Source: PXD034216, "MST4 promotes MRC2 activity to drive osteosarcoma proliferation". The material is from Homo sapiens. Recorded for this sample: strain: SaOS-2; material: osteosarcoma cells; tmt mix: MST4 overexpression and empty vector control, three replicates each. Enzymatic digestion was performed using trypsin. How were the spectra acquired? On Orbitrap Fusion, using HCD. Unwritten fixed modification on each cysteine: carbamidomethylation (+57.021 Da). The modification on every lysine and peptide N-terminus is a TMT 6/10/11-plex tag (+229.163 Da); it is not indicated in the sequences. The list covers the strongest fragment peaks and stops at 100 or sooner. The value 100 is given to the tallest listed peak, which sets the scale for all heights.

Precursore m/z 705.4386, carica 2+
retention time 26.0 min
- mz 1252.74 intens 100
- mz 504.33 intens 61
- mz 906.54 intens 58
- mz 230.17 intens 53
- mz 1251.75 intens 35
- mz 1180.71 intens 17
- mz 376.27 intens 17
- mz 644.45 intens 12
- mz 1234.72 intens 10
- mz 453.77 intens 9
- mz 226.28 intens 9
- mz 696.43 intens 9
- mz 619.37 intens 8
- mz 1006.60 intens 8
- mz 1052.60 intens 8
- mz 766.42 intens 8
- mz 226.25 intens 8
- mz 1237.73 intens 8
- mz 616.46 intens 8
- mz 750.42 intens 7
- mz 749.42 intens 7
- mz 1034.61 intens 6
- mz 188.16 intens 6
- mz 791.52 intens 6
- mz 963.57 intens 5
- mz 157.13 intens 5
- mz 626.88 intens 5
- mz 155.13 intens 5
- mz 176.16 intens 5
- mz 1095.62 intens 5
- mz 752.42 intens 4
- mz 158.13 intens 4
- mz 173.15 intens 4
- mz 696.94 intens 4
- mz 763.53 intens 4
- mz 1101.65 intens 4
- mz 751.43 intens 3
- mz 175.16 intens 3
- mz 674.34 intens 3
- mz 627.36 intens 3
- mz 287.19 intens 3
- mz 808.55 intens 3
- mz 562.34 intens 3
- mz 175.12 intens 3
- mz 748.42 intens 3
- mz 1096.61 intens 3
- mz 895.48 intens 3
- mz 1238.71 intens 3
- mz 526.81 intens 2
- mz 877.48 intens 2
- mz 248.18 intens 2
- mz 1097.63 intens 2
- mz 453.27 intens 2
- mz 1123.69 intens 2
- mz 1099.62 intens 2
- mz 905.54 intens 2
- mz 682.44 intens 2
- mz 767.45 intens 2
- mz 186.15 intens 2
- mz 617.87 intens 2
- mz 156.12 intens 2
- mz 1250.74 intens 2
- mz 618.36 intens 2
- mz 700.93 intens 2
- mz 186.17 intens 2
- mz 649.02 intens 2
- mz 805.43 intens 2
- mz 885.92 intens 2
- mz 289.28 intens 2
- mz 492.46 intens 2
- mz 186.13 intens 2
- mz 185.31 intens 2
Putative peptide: GKFDGAK
Certainty: 0.99
Modified residues: only the fixed ones
Formula: C56[13C]12H111N12[15N]3O16
Precursor mass error: -1.4 ppm
Share of listed intensity explained: 46%
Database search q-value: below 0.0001
Organism: Homo sapiens
Order not fixed by the main ion series: none
Fragment annotation:
mz,ion
376.27,y_1 +K
504.33,y_3 +GA
619.37,y_4 +D
766.42,y_5 +F
1123.69,y_6 +K
562.34,y_6^2+
287.19,b_1 +G
644.45,b_2 +K
791.52,b_3 +F
906.54,b_4 +D
453.77,b_4^2+
963.57,b_5 +G
1034.61,b_6 +A
748.42,y_5-18
616.46,a_2
763.53,a_3
1006.60,a_6
696.43,precursor-18^2+
230.17,intact tag